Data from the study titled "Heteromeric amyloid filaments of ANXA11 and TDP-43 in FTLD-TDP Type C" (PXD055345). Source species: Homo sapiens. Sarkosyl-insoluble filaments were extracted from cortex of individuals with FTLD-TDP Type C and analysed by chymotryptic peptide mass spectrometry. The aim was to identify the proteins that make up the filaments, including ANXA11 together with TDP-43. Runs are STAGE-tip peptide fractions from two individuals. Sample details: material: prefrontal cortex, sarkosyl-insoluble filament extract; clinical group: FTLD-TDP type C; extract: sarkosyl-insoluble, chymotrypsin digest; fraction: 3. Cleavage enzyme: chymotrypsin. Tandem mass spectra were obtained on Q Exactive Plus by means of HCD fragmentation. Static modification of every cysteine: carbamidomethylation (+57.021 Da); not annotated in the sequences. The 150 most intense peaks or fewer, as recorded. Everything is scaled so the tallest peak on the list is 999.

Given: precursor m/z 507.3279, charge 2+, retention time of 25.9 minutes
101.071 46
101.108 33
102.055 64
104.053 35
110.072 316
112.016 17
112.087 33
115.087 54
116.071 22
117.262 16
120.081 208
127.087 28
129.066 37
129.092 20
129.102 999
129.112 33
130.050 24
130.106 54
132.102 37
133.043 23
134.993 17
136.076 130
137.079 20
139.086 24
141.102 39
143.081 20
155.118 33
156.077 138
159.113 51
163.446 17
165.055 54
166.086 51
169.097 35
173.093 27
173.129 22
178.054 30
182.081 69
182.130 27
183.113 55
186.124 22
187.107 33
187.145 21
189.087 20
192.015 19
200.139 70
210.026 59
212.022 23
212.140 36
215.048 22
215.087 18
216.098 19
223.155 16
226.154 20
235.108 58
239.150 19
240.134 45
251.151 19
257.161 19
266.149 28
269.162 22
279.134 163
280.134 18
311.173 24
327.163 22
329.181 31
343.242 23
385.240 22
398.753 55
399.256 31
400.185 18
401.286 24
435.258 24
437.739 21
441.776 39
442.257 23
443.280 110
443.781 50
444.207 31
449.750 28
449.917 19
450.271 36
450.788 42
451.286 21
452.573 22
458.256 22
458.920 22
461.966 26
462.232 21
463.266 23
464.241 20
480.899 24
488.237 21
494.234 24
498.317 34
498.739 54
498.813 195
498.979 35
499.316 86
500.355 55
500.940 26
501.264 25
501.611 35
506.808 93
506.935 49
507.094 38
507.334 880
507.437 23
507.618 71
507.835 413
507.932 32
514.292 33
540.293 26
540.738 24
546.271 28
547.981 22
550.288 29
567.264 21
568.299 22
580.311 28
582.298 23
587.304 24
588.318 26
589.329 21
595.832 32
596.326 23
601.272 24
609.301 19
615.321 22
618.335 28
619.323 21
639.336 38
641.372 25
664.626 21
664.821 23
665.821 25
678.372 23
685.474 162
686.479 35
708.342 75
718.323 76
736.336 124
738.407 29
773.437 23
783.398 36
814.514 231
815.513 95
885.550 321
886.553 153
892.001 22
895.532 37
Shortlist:
- KAEGKVRLL, probability 99%
Modifications: none
Elemental formula: C45H84N14O12
Bond coverage: 7 of 8
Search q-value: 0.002
Peak identities: 885.550 y(8) | 814.514 y(7) | 498.813 parent-NH3^2+ | 685.474 y(6) | 886.553 y(8) 13C | 443.280 y(8)^2+ | 815.513 y(7) 13C | 499.316 parent-NH3^2+ 13C | 200.139 b(2) | 102.055 E immonium | 183.113 b(2)-NH3 | 500.355 y(4) | 398.753 y(7)-H2O^2+ | 443.781 y(8)^2+ 13C | 441.776 b(8)^2+ | 132.102 y(1) | 686.479 y(6) 13C | 498.317 parent-H2O^2+ | 129.112 R immonium | 101.108 a(1) | 112.087 R-NH3 immonium | 514.292 b(5) | 329.181 b(3) | 399.256 y(7)-H2O^2+ 13C | 182.130 b(2)-H2O | 401.286 y(3) | 311.173 b(3)-H2O | 343.242 y(6)^2+ | 385.240 b(7)^2+